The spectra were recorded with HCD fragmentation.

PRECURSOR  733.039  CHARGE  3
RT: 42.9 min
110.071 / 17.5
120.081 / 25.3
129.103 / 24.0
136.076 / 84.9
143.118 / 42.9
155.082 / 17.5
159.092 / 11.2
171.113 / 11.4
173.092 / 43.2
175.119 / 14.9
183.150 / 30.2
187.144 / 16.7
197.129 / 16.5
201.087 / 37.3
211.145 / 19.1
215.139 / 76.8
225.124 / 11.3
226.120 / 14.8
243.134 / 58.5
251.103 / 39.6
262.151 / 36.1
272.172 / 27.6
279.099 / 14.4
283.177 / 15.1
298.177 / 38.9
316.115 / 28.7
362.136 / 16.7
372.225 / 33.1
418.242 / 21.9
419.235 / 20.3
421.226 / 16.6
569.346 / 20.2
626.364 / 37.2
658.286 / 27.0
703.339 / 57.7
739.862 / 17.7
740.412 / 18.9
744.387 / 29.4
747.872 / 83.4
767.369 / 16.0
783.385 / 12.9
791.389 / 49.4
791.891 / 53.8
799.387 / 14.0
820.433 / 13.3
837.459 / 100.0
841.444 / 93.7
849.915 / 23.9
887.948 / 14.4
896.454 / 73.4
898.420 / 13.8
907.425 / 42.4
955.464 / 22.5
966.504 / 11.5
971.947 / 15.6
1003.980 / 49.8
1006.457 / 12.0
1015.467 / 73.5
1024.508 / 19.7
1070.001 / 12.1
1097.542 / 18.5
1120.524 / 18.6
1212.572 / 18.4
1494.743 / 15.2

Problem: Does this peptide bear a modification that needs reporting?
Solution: No.

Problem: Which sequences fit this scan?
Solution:
* ELYPLSPGKDMEPNGPSLPR, very high, 99%

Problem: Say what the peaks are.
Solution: 136.076: imm Y; 175.119: y(1); 215.139: a(2); 225.124: b(2)-H2O; 243.134: b(2); 272.172: y(2); 283.177: int PGK; 298.177: int PLS; 419.235: y(8) 2+; 569.346: y(5); 626.364: y(6); 658.286: int PGKDME; 740.412: y(7); 747.872: y(14) 2+; 791.389: y(15) 2+; 791.891: y(15) 2+ isotope; 820.433: y(8)-NH3; 837.459: y(8); 887.948: y(17)-NH3 2+; 896.454: y(17) 2+; 898.420: b(17)-NH3 2+; 966.504: y(9); 1097.542: y(10); 1212.572: y(11); 1494.743: y(14)